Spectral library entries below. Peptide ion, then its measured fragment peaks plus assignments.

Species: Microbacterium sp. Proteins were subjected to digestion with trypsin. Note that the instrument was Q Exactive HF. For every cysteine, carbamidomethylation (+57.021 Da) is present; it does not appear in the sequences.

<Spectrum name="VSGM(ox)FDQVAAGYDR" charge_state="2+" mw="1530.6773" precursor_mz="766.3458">
<mz>120.081 129.103 131.118 175.119 197.093 205.065 226.119 242.150 244.129 344.146 391.161 415.181 504.240 510.233 581.274 652.309 751.369 879.436 932.473 986.488 987.489 994.459 1141.526 1290.630</mz>
<relInt>17 50 30 71 22 21 18 23 23 64 16 87 28 21 24 100 25 30 23 73 94 64 60 55</relInt>
<ion>"imm. F" "" "" "y1" "" "internal-GM(ox)" "b3-H2O" "internal-VAA" "b3" "" "b4" "" "" "y4" "y5" "y6" "y7" "y8" "" "" "" "y9" "y10" ""</ion>
</Spectrum>
Estimated confidence: 99%

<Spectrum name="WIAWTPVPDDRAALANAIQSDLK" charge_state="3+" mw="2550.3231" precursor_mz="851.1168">
<mz>175.119 185.165 187.087 197.128 198.129 200.144 213.159 213.207 214.157 227.155 230.131 241.082 242.150 242.187 244.165 255.149 258.127 260.197 272.176 283.144 288.135 298.178 300.170 326.186 353.185 354.183 359.170 371.157 371.207 401.218 454.245 462.255 472.254 482.225 512.266 519.294 529.296 557.287 573.286 574.375 590.315 658.345 703.403 843.468 889.448 890.440 891.457 947.502 990.529 998.036 1023.535 1024.545 1025.531 1091.568 1094.577 1104.605 1127.089 1438.671 1439.705 1485.786 1634.817 1697.894 1895.017 1994.031</mz>
<relInt>6 15 16 12 2 12 6 2 6 9 3 2 5 2 7 31 13 25 100 2 6 2 41 6 3 6 8 3 29 2 2 8 2 3 6 5 2 2 2 2 9 2 3 2 3 6 3 9 5 5 2 2 2 7 2 5 7 2 2 2 7 6 2 2</relInt>
<ion>"" "" "" "internal-PV" "" "" "" "" "internal-IQ-CO" "" "" "" "internal-IQ" "y2-H2O" "" "" "" "y2" "a2" "" "internal-WT" "internal-TPV" "b2" "" "" "" "internal-AWT" "" "b3" "" "" "y4" "internal-IAWT" "" "" "" "a4" "b4" "y5-NH3" "" "y5" "b5" "y6" "" "b16²⁺" "" "" "y18²⁺" "" "y19²⁺" "" "" "" "" "" "" "" "" "" "y14" "" "y16" "" ""</ion>
</Spectrum>
Estimated confidence: 99%

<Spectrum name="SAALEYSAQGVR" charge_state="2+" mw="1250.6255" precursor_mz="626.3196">
<mz>91.274 110.071 129.102 131.081 136.076 157.133 158.093 159.076 175.119 185.092 185.109 185.112 185.128 212.101 213.452 215.138 230.113 243.133 274.187 298.175 304.128 314.173 315.204 325.186 331.208 341.144 343.195 359.155 362.132 383.194 444.245 454.225 459.268 472.241 530.302 617.336 762.398 763.366 780.398 891.431 892.406 909.441 1022.528 1093.568</mz>
<relInt>2 3 2 38 2 29 2 88 23 18 2 2 18 2 3 6 100 14 2 3 2 3 10 2 16 3 10 3 2 2 2 3 9 3 17 41 2 2 92 3 3 96 35 15</relInt>
<ion>"" "" "" "a2" "imm. Y" "internal-AL-CO" "y1-NH3" "b2" "y1" "" "" "" "internal-AL" "b3-H2O" "" "internal-LE-CO" "b3" "internal-LE" "y2" "" "" "internal-ALE" "a4" "b4-H2O" "y3" "" "b4" "" "" "" "a5" "b5-H2O" "y4" "b5" "y5" "y6" "" "y7-NH3" "y7" "y8-H2O" "" "y8" "y9" "y10"</ion>
</Spectrum>
Estimated confidence: 99%